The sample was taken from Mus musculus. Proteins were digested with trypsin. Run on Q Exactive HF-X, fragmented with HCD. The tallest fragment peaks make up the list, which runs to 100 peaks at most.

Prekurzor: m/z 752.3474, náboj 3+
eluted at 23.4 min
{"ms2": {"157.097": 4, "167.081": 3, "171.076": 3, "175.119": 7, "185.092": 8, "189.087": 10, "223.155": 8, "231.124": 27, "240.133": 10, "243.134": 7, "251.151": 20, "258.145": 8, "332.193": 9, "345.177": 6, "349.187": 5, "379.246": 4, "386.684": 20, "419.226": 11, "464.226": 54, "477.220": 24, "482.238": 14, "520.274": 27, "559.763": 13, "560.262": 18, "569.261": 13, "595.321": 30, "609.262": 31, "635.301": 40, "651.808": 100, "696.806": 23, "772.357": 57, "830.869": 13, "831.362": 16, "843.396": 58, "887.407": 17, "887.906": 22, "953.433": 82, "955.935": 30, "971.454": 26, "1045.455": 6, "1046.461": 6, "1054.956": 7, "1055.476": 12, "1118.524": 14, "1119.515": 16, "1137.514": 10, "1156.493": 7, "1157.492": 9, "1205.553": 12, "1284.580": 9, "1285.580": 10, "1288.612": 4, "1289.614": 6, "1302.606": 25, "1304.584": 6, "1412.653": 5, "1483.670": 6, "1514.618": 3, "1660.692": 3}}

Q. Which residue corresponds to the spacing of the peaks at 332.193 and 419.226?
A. The two peaks differ by 87.033; this matches serine (S), residue mass 87.032.

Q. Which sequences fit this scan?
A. SEKHLENDPSFQAHDTSGQK [0.99]

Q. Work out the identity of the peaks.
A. 157.097 (int PS-CO); 167.081 (int PS-H2O); 185.092 (int PS); 189.087 (a2); 223.155 (int HL-CO); 243.134 (int LE); 251.151 (int HL); 258.145 (y2-NH3); 332.193 (y3); 345.177 (b3); 379.246 (int KHL); 386.684 (y7²⁺); 419.226 (y4); 464.226 (b4-H2O); 477.220 (b8²⁺); 482.238 (b4); 520.274 (y5); 559.763 (y10²⁺); 560.262 (b10-H2O²⁺); 569.261 (b10²⁺); 595.321 (b5); 635.301 (y6); 651.808 (y12²⁺); 772.357 (y7); 830.869 (y15²⁺); 843.396 (y8); 887.407 (y16²⁺); 887.906 (y16²⁺ isotope); 953.433 (b8); 955.935 (y17²⁺); 971.454 (y9); 1046.461 (b19-NH3²⁺); 1054.956 (b19²⁺); 1118.524 (y10); 1119.515 (b10-H2O); 1137.514 (b10); 1205.553 (y11); 1284.580 (b11); 1285.580 (y12-NH3); 1302.606 (y12); 1412.653 (b12); 1483.670 (b13)

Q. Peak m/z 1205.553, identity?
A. The peak at m/z 1205.553 belongs to y11, i.e. the last 11 residues (SFQAHDTSGQK), charge 1+.

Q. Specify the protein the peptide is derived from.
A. E3 SUMO-protein ligase RanBP2 (Ranbp2, Q9ERU9), residues 1749 to 1768.

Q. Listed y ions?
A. y3, y4, y5, y6, y7, y8, y9, y10, y11, y12, y15, y16 and y17.

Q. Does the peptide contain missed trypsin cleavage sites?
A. 1 missed, following K3.